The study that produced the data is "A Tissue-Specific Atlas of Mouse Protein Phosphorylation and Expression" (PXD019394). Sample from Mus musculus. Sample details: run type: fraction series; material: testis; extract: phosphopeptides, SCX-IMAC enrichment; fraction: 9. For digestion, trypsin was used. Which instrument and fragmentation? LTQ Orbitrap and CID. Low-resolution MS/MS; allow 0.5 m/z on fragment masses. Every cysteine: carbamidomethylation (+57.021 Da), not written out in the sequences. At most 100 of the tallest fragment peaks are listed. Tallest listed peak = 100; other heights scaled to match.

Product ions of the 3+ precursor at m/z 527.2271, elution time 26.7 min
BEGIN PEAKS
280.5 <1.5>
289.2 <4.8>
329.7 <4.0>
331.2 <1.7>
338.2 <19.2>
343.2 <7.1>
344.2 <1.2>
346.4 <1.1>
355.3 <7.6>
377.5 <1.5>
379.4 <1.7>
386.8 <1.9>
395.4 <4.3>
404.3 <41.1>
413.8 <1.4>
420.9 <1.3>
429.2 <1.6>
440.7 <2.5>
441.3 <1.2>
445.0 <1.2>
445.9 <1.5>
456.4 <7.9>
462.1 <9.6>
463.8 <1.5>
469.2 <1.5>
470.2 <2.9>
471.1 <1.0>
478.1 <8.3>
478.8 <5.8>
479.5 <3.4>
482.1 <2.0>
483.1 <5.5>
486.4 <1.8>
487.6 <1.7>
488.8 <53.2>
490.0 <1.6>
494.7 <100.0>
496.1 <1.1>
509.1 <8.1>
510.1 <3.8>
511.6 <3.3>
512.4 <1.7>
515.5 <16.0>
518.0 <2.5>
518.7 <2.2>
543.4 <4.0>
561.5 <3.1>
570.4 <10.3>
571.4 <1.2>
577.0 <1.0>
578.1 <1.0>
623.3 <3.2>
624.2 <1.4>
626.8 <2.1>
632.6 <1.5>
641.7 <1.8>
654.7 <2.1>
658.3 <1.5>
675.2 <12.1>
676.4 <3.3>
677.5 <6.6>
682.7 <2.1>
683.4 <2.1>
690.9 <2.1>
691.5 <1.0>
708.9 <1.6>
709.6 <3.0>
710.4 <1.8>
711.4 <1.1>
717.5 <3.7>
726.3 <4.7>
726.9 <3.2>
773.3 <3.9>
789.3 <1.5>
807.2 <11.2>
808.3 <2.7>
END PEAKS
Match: KAKS(+79.97)PT(+79.97)PSLS(+79.97)PAR (90%)
Modified residues: phosphorylation on S4, phosphorylation on T6 and phosphorylation on S10
Elemental formula: C58H105N18O27P3
Precursor mass error: -0.9 ppm
Matched intensity: 29%
Bond coverage: 6 of 12
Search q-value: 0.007
Source protein: Serine/arginine repetitive matrix protein 1 (Srrm1, Q52KI8)
Protein's organism: Mus musculus
Peak identities:
343.2 → y_3
623.3 → y_5
807.2 → y_7
404.3 → y_7++
626.8 → y_10++
690.9 → y_11++
726.3 → y_12++
773.3 → b_6
478.1 → b_4-NH3
675.2 → b_6-H3PO4
338.2 → b_6-H3PO4++
570.4 → b_10-H3PO4++
624.2 → y_5 isotope
676.4 → b_6-H3PO4 isotope
808.3 → y_7 isotope